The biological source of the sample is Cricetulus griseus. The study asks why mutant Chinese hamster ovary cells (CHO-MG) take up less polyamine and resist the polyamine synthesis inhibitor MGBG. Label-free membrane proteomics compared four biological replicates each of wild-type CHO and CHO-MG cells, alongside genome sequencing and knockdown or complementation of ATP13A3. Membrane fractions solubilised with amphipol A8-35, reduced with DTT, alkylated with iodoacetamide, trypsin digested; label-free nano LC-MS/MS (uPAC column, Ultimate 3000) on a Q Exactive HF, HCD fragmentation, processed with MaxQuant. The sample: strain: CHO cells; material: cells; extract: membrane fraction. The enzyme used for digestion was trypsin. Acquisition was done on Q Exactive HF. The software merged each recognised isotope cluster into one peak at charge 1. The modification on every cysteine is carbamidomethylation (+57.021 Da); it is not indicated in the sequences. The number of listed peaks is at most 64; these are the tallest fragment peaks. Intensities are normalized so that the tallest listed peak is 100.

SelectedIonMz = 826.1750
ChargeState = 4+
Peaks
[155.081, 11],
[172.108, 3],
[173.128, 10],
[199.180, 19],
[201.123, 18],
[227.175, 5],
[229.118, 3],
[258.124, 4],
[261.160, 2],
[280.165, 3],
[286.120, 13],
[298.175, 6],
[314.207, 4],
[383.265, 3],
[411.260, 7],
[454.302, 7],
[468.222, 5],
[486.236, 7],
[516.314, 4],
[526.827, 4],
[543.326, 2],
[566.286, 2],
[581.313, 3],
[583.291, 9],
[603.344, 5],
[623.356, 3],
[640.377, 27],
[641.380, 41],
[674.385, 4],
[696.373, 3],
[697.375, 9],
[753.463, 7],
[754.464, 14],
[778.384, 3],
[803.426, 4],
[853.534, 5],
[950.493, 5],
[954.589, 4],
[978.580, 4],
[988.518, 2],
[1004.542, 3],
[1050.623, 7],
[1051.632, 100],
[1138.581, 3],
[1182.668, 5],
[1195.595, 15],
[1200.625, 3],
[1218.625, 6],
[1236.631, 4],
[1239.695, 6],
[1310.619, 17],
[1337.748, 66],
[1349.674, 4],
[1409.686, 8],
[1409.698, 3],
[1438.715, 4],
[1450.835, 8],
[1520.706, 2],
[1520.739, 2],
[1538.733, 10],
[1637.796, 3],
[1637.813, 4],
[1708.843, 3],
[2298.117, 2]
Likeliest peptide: LISQTGPVHAPIFTMAVEVDGSTFEASGPSKK [0.99]
Precursor mass error: +0.3 ppm
Bond coverage: 15 of 31
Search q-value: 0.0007
Neutral mass: 3300.671 Da
Stretches of unproven order: Q4-A10, P11-M15, S22-T23, G28-K32
Ion assignments:
a2	199.180
b2	227.175
b3	314.207
y5	516.314
y6	603.344
y7	674.385
y8	803.426
y9	950.493
b10	1004.542
y11	1138.581
y12	1195.595
y13	1310.619
y14	1409.686
y15-H2O	1520.706
y15	1538.733
y16	1637.796
y17	1708.843
y22	2298.117